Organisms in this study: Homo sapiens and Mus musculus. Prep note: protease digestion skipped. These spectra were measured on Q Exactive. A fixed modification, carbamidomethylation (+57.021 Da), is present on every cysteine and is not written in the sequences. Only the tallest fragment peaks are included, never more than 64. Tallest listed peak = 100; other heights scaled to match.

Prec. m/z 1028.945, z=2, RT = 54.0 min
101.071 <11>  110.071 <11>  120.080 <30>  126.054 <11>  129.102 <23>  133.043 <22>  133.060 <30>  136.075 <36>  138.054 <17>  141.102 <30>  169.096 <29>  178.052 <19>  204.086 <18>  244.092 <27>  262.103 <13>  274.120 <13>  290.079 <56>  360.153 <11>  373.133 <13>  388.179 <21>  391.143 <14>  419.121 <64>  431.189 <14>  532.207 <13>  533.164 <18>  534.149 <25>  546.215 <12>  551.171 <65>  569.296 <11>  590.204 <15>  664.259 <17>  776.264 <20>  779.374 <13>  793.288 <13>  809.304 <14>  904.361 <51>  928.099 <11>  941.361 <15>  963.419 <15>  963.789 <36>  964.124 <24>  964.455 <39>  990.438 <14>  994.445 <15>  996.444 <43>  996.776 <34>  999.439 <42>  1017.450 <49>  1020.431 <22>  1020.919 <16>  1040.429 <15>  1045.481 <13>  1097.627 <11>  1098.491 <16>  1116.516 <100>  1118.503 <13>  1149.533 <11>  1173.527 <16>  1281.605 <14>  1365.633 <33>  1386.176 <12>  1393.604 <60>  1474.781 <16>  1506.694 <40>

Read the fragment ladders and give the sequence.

At charge 2+, a precursor m/z of 1028.945 gives a neutral mass of 2055.875 Da.

y series, C-terminal residue first, counted from water plus a proton (19.018):
y1 133.060: +114.042 = N
y2 262.103: +129.043 = E
y3 391.143: +129.040 = E
y4 551.171: +160.028 = C(+57.02)
y5 664.259: +113.088 = L/I
y? 941.361: +277.102 = possibly N + Y (order not shown)
y? 1040.429: +99.068 = V
y? 1281.605: +241.176 = possibly K + L/I (order not shown)
Going from the last y ion to the whole peptide (MH+): 775.28 = an unresolved gap

From the N-terminus, the b series, with one proton (1.007) as its origin:
b2 169.096: +168.089 = possibly A + P (order not shown)
b4 431.189: +262.093 = possibly D + F, or M + M (order not shown)
b5 546.215: +115.026 = D
b7 776.264: +230.049 = maybe D + D
b8 904.361: +128.097 = K
b9 1017.450: +113.089 = L/I
b10 1116.516: +99.066 = V
b11 1173.527: +57.011 = G
b13 1393.604: +220.077 = possibly G + Y (order not shown)
b14 1506.694: +113.090 = L/I

These singly charged ions give only part of the sequence: <168.089><262.093>D<230.049>KLVG<220.077>LCEEN. Leu and Ile weigh the same, so both are written L.

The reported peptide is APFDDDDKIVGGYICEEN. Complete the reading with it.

AP accounts for the 168.089 gap (calc. 168.090).
FD accounts for the 262.093 gap (calc. 262.095).
DD accounts for the 230.049 gap (calc. 230.054).
GY accounts for the 220.077 gap (calc. 220.085).
Its calculated mass is 2055.873 Da, and the precursor gives 2055.875.

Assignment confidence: almost certain
Peaks accounted for:
120.080 → imm. F
133.043 → imm. C(cam)
133.060 → y1
136.075 → imm. Y
141.102 → a2
169.096 → b2
244.092 → y2-H2O
262.103 → y2
274.120 → int IC
290.079 → int CE
360.153 → int PFD
373.133 → y3-H2O
391.143 → y3
419.121 → int CEE
431.189 → b4
532.207 → int ICEE
533.164 → y4-H2O
534.149 → y4-NH3
546.215 → b5
551.171 → y4
590.204 → int PFDDD
664.259 → y5
776.264 → b7
809.304 → y6-H2O
904.361 → b8
941.361 → y8
999.439 → b9-H2O
1017.450 → b9
1020.431 → precursor-NH3²⁺
1040.429 → y9
1098.491 → b10-H2O
1116.516 → b10
1173.527 → b11
1281.605 → y11
1393.604 → b13
1506.694 → b14